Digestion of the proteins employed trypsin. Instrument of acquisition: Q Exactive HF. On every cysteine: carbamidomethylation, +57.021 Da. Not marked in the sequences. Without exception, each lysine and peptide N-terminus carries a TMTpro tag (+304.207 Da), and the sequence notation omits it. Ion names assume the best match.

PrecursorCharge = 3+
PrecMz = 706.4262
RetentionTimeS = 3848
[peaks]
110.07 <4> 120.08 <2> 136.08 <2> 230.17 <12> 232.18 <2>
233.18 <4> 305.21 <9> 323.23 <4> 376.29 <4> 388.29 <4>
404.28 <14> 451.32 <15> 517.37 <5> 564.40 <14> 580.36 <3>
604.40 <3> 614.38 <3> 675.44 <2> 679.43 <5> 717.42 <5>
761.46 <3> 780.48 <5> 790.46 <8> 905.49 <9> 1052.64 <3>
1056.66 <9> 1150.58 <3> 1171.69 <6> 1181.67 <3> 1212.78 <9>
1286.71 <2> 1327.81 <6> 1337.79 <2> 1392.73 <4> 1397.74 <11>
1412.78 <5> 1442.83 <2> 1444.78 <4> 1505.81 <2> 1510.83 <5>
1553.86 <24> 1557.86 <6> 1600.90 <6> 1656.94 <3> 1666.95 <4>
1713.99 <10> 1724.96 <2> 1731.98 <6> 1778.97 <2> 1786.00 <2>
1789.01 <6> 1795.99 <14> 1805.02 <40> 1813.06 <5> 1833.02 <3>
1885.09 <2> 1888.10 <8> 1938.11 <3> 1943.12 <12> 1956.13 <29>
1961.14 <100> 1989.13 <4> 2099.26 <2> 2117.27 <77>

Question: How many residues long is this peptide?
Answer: Peptide length = 11 residues.

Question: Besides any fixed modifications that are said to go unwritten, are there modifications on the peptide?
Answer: Yes. Modification entry: deamidation on N9.

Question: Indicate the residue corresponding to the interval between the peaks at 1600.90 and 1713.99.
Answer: Observed 113.09, residue mass 113.08, matched to leucine or isoleucine (L/I).

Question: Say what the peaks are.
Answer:
mz,ion
451.32,y1 +K
564.40,y2 +I
679.43,y3 +N[Deamidated]
780.48,y4 +T
1212.78,y5 +K
1327.81,y6 +D
1442.83,y7 +D
1600.90,y9 +SA
1713.99,y10 +L
404.28,b1 +V
517.37,b2 +L
604.40,b3 +S
675.44,b4 +A
790.46,b5 +D
905.49,b6 +D
1337.79,b7 +K
1553.86,b9 +TN[Deamidated]
1666.95,b10 +I
376.29,a1
2117.27,parent
305.21,whole tag

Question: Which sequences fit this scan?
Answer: VLSADDKTN[Deamidated]IK, confident, 99%

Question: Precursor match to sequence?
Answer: Calc. m/z 706.4260, error +0.3 ppm.

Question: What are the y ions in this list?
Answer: y1, y2, y3, y4, y5, y6, y7, y9 and y10.

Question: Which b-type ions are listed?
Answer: b1, b2, b3, b4, b5, b6, b7, b9 and b10.